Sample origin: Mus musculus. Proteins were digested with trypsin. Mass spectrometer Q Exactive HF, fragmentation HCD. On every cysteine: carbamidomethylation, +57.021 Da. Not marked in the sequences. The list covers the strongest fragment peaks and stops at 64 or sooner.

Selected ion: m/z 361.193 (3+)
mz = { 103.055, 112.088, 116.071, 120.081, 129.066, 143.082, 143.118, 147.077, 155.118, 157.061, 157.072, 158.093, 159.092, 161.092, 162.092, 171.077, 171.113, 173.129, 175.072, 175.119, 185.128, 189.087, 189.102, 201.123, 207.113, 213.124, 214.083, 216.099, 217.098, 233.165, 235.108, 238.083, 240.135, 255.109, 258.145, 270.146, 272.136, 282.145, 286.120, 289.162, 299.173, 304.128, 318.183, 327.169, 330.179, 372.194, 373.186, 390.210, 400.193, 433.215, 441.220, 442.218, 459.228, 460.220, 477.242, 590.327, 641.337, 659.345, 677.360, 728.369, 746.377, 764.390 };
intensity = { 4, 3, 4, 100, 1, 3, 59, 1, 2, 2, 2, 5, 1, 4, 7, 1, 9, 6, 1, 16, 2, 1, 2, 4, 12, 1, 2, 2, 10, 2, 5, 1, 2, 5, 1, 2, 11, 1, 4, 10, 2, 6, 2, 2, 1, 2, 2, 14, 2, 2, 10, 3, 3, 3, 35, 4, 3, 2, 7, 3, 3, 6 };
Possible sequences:
  GLFSSLSTNR (prob. 0.99)
Formula: C46H76N14O16
Calculated monoisotopic mass: 1080.5564 Da
Explained intensity: 80%
Cleavages seen: 8 of 9
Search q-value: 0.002
Protein: NACHT, LRR and PYD domains-containing protein 3 (Nlrp3, Q8R4B8)
Protein positions: 729-738
Taxon: Mus musculus
Measured neutral mass: 1080.557 Da
Marked peaks:
112.088	imm. R-NH3
120.081	imm. F
143.118	a2
147.077	int. SS-CO
157.061	int. SS-H2O
158.093	y1-NH3
161.092	int. ST-CO
171.077	int. ST-H2O
171.113	b2
173.129	int. SL-CO
175.072	int. SS
175.119	y1
189.087	int. ST
201.123	int. SL
207.113	int. FS-CO
216.099	int. TN
217.098	int. FS-H2O
235.108	int. FS
272.136	y2-NH3
289.162	y2
318.183	b3
330.179	y6-H2O²⁺
373.186	y3-NH3
390.210	y3
459.228	y4-H2O
460.220	y4-NH3
477.242	y4
590.327	y5
659.345	y6-H2O
677.360	y6
746.377	y7-H2O
764.390	y7